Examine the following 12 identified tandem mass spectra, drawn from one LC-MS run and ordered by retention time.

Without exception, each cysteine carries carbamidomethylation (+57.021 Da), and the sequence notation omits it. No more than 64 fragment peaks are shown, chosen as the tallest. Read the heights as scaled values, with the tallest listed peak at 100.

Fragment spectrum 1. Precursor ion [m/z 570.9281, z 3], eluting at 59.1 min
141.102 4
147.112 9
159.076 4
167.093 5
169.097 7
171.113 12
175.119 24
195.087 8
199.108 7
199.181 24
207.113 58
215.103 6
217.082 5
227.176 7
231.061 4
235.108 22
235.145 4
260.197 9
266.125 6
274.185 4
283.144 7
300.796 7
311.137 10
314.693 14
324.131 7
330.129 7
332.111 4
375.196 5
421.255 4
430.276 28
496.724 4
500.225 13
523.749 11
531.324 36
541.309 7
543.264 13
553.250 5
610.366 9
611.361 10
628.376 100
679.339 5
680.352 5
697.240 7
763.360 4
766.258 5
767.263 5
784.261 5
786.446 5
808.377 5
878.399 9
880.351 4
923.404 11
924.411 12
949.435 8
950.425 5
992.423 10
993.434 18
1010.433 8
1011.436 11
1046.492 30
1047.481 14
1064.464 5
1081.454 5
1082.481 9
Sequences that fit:
- AYVDDTPADEMKAER [good]
Neutral mass: 1709.762 Da
Order not shown by the fragments: A1-Y2, V3-T6, D9-K12, A13-E14
Fragment ions: 175.119 = y1 | 207.113 = a2 | 235.108 = b2 | 330.129 = int(VDD) | 332.111 = int(DDT) | 375.196 = y3 | 523.749 = y9++ | 878.399 = y7 | 949.435 = y8 | 1046.492 = y9
Apparently also in the isolation window: LIGHEEEDSAPTGVVR/3 at m/z 570.29, with 227.176 = b2 | 274.185 = y2 | 421.255 = b4 | 430.276 = y4 | 531.324 = y5 | 628.376 = y6 | 679.339 = b6 | 786.446 = y8 | 808.377 = b7 | 923.404 = b8 | 1010.433 = b9

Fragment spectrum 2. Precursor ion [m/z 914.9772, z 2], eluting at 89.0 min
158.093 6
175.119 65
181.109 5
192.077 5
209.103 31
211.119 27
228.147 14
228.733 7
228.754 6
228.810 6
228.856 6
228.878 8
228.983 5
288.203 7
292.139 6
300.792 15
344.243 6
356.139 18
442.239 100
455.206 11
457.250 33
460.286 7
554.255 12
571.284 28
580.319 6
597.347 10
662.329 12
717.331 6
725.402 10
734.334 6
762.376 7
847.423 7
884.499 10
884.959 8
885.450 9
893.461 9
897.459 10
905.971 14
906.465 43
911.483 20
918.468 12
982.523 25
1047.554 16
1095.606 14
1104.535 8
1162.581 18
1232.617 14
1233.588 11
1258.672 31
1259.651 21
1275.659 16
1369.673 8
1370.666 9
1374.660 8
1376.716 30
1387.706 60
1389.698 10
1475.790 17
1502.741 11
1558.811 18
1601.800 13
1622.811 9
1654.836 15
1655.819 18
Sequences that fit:
- ARVDEYLAWQHTALR [firm]
Neutral mass: 1827.940 Da
Order not shown by the fragments: A1-R2, T12-A13
Fragment ions: 158.093 = y1-NH3 | 175.119 = y1 | 211.119 = b2-NH3 | 228.147 = b2 | 288.203 = y2 | 442.239 = b4 | 460.286 = y4 | 554.255 = b5-NH3 | 571.284 = b5 | 580.319 = y5-NH3 | 597.347 = y5 | 717.331 = b6-NH3 | 725.402 = y6 | 734.334 = b6 | 762.376 = b13-H2O++ | 847.423 = b7 | 893.461 = y7-H2O | 905.971 = prec-H2O++ | 906.465 = prec-NH3++ | 911.483 = y7 | 918.468 = b8 | 982.523 = y8 | 1095.606 = y9 | 1104.535 = b9 | 1232.617 = b10 | 1258.672 = y10 | 1369.673 = b11 | 1370.666 = y11-NH3 | 1387.706 = y11 | 1502.741 = y12 | 1601.800 = y13 | 1654.836 = b14
Apparently also in the isolation window: AHM(ox)VTLDYTVQVPGAGR/2 at m/z 915.96, with 209.103 = b2 | 356.139 = b3 | 455.206 = b4 | 457.250 = y5 | 884.499 = y9 | 1047.554 = y10 | 1162.581 = y11 | 1376.716 = y13 | 1475.790 = y14 | 1622.811 = y15

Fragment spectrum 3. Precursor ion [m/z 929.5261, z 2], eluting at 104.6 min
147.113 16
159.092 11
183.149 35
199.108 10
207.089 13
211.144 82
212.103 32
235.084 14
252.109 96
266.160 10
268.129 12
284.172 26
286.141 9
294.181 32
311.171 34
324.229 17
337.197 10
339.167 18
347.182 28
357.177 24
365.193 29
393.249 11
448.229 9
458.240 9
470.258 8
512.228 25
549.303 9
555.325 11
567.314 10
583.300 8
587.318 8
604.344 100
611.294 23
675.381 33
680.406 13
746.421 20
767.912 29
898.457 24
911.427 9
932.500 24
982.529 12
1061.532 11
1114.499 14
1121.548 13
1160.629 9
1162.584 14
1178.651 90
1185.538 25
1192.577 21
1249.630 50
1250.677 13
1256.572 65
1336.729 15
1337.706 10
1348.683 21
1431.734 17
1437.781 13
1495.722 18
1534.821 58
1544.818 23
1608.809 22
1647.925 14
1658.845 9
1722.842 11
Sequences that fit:
- IPLPTSAPVAEQVSALHK [firm]
From protein: Beta-ureidopropionase (Upb1, Q03248)
Neutral mass: 1857.038 Da
Order not shown by the fragments: I1-P2, S6-A7, P8-V9, A10-V13, S14-L16
Fragment ions: 147.113 = y1 | 183.149 = a2 | 211.144 = b2 | 266.160 = y2-H2O | 268.129 = int(PTS-H2O) | 284.172 = y2 | 286.141 = int(PTS) | 324.229 = b3 | 339.167 = int(EQV-H2O) | 357.177 = int(EQV) | 555.325 = y5 | 567.314 = int(PLPTSA) | 680.406 = b7 | 767.912 = y15++ | 982.529 = y9 | 1160.629 = y11-H2O | 1178.651 = y11 | 1336.729 = y13 | 1437.781 = y14 | 1534.821 = y15 | 1647.925 = y16
Apparently also in the isolation window: HNIM(ox)VSTEWAAPNVFK/2 at m/z 930.46, with 252.109 = b2 | 294.181 = y2 | 365.193 = b3 | 393.249 = y3 | 512.228 = b4 | 604.344 = y5 | 611.294 = b5 | 675.381 = y6 | 746.421 = y7 | 932.500 = y8 | 1114.499 = b9 | 1162.584 = y10 | 1185.538 = b10 | 1256.572 = b11 | 1348.683 = y12 | 1495.722 = y13 | 1608.809 = y14 | 1722.842 = y15

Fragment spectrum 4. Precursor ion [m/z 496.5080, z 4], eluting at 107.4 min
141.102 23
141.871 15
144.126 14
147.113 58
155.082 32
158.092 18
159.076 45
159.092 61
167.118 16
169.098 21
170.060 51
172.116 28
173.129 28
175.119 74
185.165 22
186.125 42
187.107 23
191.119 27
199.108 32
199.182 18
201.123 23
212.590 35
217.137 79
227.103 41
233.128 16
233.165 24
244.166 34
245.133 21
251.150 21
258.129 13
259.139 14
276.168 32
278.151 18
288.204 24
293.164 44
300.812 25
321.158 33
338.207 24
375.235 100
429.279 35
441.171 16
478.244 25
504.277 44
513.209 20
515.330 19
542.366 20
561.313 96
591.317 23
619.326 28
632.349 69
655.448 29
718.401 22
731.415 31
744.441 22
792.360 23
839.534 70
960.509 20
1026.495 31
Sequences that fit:
- EKNHIADFAPEVAWVTR [firm]
Neutral mass: 1982.003 Da
Order not shown by the fragments: E1-F8, P10-E11
Fragment ions: 158.092 = y1-NH3 | 159.092 = W immonium | 175.119 = y1 | 259.139 = y2-NH3 | 276.168 = y2 | 375.235 = y3 | 478.244 = b8++ | 561.313 = y4 | 632.349 = y5 | 731.415 = y6 | 1026.495 = b9

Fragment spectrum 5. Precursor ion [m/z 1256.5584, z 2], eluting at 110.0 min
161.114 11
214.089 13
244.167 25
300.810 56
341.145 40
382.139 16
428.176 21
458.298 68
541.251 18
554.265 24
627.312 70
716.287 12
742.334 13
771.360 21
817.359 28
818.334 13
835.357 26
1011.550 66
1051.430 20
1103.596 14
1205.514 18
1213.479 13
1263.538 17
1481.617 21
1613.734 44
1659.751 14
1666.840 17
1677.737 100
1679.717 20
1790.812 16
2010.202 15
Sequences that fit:
- FM(ox)SPDQLPVEFGGTM(ox)TDPDGNPK [good]
Neutral mass: 2511.102 Da
Order not shown by the fragments: F1-S3, P4-Q6, P8-V9, E10-F11, G12-T16, P18-N21, P22-K23
Fragment ions: 244.167 = y2 | 341.145 = int(PDQ) | 382.139 = b3 | 428.176 = int(SPDQ) | 627.312 = y6 | 742.334 = y7 | 771.360 = b7-CH4SO | 817.359 = b7-H2O | 818.334 = b7-NH3 | 835.357 = b7 | 1205.514 = y12 | 1481.617 = y14 | 1613.734 = y16-CH4SO | 1659.751 = y16-H2O | 1677.737 = y16 | 1790.812 = y17

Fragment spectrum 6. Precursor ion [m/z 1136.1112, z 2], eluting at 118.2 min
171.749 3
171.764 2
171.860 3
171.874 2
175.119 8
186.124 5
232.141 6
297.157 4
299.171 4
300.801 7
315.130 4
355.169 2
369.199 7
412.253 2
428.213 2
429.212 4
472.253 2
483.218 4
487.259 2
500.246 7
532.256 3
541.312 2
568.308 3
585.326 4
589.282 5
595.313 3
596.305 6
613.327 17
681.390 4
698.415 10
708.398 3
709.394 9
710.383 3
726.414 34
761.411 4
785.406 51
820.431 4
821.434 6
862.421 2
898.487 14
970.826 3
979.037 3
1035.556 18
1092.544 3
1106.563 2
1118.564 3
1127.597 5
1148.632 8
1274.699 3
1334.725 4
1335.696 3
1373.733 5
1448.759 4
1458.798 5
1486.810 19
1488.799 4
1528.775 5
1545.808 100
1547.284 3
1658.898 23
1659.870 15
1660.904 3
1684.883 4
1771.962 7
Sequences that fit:
- GKENALLPNWLHLPVGYHGR [firm]
From protein: Fumarylacetoacetase (Fah, P25093)
Neutral mass: 2270.208 Da
Order not shown by the fragments: G1-K2, P14-V15
Fragment ions: 175.119 = y1 | 186.124 = b2 | 232.141 = y2 | 297.157 = b3-H2O | 299.171 = int(NAL) | 315.130 = int(ENA) | 369.199 = y3 | 412.253 = int(NALL) | 428.213 = int(ENAL) | 429.212 = b4 | 472.253 = a5 | 483.218 = b5-NH3 | 500.246 = b5 | 532.256 = y4 | 589.282 = y5 | 595.313 = b6-H2O | 596.305 = b6-NH3 | 613.327 = b6 | 698.415 = a7 | 708.398 = b7-H2O | 709.394 = b7-NH3 | 726.414 = b7 | 761.411 = int(PNWLHL) | 785.406 = y7 | 821.434 = y14-NH3++ | 898.487 = y8 | 979.037 = y17++ | 1035.556 = y9 | 1106.563 = b10-NH3 | 1127.597 = prec-NH3++ | 1148.632 = y10 | 1334.725 = y11 | 1373.733 = b12 | 1448.759 = y12 | 1486.810 = b13 | 1528.775 = y13-NH3 | 1545.808 = y13 | 1658.898 = y14 | 1771.962 = y15

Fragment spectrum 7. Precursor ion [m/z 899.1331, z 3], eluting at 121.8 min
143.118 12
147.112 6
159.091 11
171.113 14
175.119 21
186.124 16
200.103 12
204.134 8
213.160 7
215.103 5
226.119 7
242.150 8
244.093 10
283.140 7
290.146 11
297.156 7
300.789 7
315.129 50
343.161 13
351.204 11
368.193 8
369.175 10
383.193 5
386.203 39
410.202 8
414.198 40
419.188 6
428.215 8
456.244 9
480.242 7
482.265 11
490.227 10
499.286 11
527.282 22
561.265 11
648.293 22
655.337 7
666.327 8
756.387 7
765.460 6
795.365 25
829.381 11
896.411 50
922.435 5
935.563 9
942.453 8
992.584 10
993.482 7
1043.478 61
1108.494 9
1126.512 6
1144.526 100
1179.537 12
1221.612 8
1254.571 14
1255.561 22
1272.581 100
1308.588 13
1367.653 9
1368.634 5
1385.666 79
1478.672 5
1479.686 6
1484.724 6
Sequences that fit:
- AVGKPAQLGLGPQGLEADAQQWEFGK [firm]
From protein: Tankyrase 1 binding protein 1 (Tnks1bp1, D3ZF26)
Neutral mass: 2694.377 Da
Order not shown by the fragments: A1-V2, G3-L8, G9-L10, P12-Q13, G14-L15
Fragment ions: 143.118 = a2 | 147.112 = y1 | 159.091 = W immonium | 171.113 = b2 | 186.124 = y2-H2O | 204.134 = y2 | 351.204 = y3 | 480.242 = y4 | 666.327 = y5 | 765.460 = b8 | 795.365 = y14-NH3++ | 922.435 = y7 | 935.563 = b10 | 992.584 = b11 | 993.482 = y8 | 1108.494 = y9 | 1179.537 = y10 | 1308.588 = y11 | 1478.672 = y13 | 1479.686 = y13 isotope
Apparently also in the isolation window: AGADVLQTFTFSAAEDR/2 at m/z 899.93, with 175.119 = y1 | 200.103 = b3 | 290.146 = y2 | 315.129 = b4 | 414.198 = b5 | 419.188 = y3 | 527.282 = b6 | 648.293 = y6 | 655.337 = b7 | 756.387 = b8 | 896.411 = y8 | 1043.478 = y9 | 1144.526 = y10 | 1272.581 = y11 | 1385.666 = y12 | 1484.724 = y13

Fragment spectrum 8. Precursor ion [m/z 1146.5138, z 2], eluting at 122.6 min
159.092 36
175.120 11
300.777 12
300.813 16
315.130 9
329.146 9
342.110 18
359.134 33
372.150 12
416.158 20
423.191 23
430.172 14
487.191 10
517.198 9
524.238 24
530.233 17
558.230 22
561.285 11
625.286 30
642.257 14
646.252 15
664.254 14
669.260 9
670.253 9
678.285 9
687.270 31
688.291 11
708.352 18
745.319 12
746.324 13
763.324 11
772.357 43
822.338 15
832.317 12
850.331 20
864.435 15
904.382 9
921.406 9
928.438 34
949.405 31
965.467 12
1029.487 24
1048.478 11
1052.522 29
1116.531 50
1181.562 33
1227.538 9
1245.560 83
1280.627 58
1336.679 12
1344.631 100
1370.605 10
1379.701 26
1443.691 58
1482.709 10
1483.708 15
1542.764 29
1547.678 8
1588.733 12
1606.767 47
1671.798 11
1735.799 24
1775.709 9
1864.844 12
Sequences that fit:
- WGDAGAEYVVESTGNFTTMEK [good]
From protein: glyceraldehyde-3-phosphate dehydrogenase (phosphorylating) (LOC120096209, F1M4G6)
Neutral mass: 2291.013 Da
Order not shown by the fragments: W1-D3, E11-K21
Fragment ions: 159.092 = W immonium | 359.134 = b3 | 430.172 = b4 | 487.191 = b5 | 530.233 = a6 | 558.230 = b6 | 669.260 = b7-H2O | 687.270 = b7 | 822.338 = a8 | 832.317 = b8-H2O | 850.331 = b8 | 921.406 = a9 | 949.405 = b9 | 1048.478 = b10 | 1588.733 = y14-NH3

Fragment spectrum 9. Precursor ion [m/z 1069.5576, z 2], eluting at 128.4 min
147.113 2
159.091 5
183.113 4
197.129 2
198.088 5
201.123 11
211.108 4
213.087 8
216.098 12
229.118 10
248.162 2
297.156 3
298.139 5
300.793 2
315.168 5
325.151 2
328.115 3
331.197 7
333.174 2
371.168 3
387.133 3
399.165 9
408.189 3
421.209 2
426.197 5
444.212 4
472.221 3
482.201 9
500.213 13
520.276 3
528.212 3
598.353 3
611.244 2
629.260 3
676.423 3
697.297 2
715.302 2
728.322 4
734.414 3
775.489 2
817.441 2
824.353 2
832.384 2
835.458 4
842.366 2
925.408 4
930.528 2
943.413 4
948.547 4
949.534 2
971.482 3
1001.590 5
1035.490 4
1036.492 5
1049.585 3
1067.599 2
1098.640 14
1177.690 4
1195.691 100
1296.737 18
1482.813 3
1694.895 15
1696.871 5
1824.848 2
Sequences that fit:
- EVSQPDWTPPPEVTLTLTK [firm]
From protein: Protein disulfide-isomerase A4 (Pdia4, P38659)
Neutral mass: 2137.101 Da
Order not shown by the fragments: E1-V2, S3-Q4, P5-D6, P11-E12, T14-L17
Fragment ions: 147.113 = y1 | 159.091 = W immonium | 198.088 = int(SQ-H2O) | 201.123 = a2 | 211.108 = b2-H2O | 213.087 = int(PD) | 216.098 = int(SQ) | 229.118 = b2 | 248.162 = y2 | 297.156 = int(VSQ-H2O) | 298.139 = b3-H2O | 315.168 = int(VSQ) | 399.165 = int(PDW) | 421.209 = int(PPPE) | 426.197 = b4-H2O | 444.212 = b4 | 500.213 = int(PDWT) | 520.276 = int(PPPEV) | 598.353 = y11++ | 676.423 = y6 | 775.489 = y7 | 824.353 = b7-H2O | 842.366 = b7 | 925.408 = b8-H2O | 943.413 = b8 | 1001.590 = y9 | 1098.640 = y10 | 1177.690 = y11-H2O | 1195.691 = y11 | 1296.737 = y12 | 1482.813 = y13 | 1694.895 = y15

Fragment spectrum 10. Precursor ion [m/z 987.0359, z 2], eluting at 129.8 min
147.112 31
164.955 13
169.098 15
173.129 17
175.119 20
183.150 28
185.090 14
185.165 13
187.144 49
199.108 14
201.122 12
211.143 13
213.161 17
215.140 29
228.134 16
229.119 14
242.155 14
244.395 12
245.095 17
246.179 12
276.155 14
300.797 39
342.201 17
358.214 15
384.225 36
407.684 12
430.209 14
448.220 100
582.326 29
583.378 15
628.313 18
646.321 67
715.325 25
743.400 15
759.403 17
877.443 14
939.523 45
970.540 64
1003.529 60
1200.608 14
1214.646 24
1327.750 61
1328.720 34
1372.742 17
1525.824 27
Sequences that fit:
- KLVELCNLPFLPTPM(ox)GK [good]
From protein: 2-hydroxyacyl-CoA lyase 1 (Hacl1, Q8CHM7)
Neutral mass: 1972.057 Da
Order not shown by the fragments: K1-L5, N7-L8, P9-F10, P12-T13, P14-G16
Fragment ions: 147.112 = y1 | 183.150 = int(LP-CO) | 199.108 = int(PT) | 201.122 = int(VE-CO) | 211.143 = int(LP) | 228.134 = int(NL) | 229.119 = int(VE) | 245.095 = int(PM(ox)) | 342.201 = int(LVE) | 384.225 = y4-CH4SO | 430.209 = y4-H2O | 448.220 = y4 | 582.326 = y6-CH4SO | 583.378 = b5 | 628.313 = y6-H2O | 646.321 = y6 | 743.400 = b6 | 759.403 = y7 | 939.523 = y9-CH4SO | 970.540 = b8 | 1003.529 = y9 | 1214.646 = b10 | 1327.750 = b11 | 1525.824 = b13

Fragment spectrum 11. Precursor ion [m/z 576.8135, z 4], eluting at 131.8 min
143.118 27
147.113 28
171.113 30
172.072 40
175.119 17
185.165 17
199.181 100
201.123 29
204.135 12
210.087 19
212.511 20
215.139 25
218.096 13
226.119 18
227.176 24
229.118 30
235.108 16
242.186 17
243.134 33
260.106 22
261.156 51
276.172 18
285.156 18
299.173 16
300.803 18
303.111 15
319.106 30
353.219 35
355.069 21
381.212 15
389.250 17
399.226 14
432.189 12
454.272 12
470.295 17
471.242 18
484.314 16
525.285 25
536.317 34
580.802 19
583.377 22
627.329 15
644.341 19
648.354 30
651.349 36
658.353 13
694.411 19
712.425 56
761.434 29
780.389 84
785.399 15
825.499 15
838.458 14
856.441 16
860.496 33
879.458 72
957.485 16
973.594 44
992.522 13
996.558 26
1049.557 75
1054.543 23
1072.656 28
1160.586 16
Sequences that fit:
- LKLEVELGNMQGLVEDFKNK [firm]
From protein: Keratin, type II cytoskeletal 8 (Krt8, Q10758)
Neutral mass: 2303.225 Da
Order not shown by the fragments: L1-K2, L3-E4, G8-N9, M10-Q11
Fragment ions: 147.113 = y1 | 242.186 = b2 | 261.156 = y2 | 285.156 = int(LGN) | 299.173 = int(QGL) | 303.111 = int(GNM) | 389.250 = y3 | 399.226 = int(VELG) | 470.295 = int(KLEV) | 471.242 = int(LEVE) | 484.314 = b4 | 525.285 = y9++ | 536.317 = y4 | 580.802 = y10-NH3++ | 583.377 = b5 | 651.349 = y5 | 694.411 = b6-H2O | 712.425 = b6 | 780.389 = y6 | 825.499 = b7 | 879.458 = y7 | 992.522 = y8 | 996.558 = b9 | 1049.557 = y9 | 1160.586 = y10-NH3

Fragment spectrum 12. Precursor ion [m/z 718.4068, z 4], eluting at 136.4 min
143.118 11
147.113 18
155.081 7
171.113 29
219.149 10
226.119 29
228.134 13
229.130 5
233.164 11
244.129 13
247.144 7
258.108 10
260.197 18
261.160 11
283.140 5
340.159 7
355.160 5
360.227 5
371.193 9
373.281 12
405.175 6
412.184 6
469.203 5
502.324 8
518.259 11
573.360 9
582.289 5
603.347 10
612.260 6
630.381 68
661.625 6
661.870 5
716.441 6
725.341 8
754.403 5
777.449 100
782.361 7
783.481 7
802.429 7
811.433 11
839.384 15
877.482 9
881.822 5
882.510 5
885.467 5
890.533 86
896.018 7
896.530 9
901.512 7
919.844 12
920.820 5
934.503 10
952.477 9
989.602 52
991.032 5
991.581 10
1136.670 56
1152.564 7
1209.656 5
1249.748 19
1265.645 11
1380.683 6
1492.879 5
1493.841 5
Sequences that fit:
- LGGPQEEQIKNAIDKLFVLFGAEILK [firm]
From protein: Transaldolase (Taldo1, Q9EQS0)
Neutral mass: 2869.598 Da
Order not shown by the fragments: P4-E6, E7-Q8, N11-A12, D14-K15
Fragment ions: 143.118 = a2 | 147.113 = y1 | 155.081 = int(GP) | 171.113 = b2 | 219.149 = int(FV-CO) | 226.119 = int(PQ) | 228.134 = b3 | 233.164 = int(LF-CO) | 244.129 = int(DK) | 247.144 = int(FV) | 258.108 = int(QE) | 260.197 = y2 | 261.160 = int(LF) | 283.140 = int(GPQ) | 340.159 = int(GGPQ) | 355.160 = int(PQE) | 360.227 = int(LFV) | 371.193 = int(EQI) | 373.281 = y3 | 405.175 = int(FGAE) | 412.184 = int(GPQE) | 502.324 = y4 | 573.360 = y5 | 582.289 = b6 | 612.260 = int(PQEEQ) | 630.381 = y6 | 661.625 = y23++++ | 661.870 = y23++++ isotope | 725.341 = int(PQEEQI) | 777.449 = y7 | 802.429 = b15-H2O++ | 811.433 = b15++ | 839.384 = b8 | 881.822 = y23+++ | 890.533 = y8 | 896.018 = y16++ | 919.844 = y25+++ | 952.477 = b9 | 989.602 = y9 | 991.032 = b18++ | 1136.670 = y10 | 1249.748 = y11 | 1265.645 = b12 | 1492.879 = y13

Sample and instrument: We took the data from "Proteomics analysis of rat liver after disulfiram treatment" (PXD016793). Sample organism: Rattus norvegicus. The sample: strain: Sprague-Dawley; material: liver; treatment: disulfiram; dose: 100 mg/kg body weight; medium: standard diet; time: 12 weeks. Digestion protease: trypsin. Peptides were fragmented with HCD and the spectra were recorded on Q Exactive.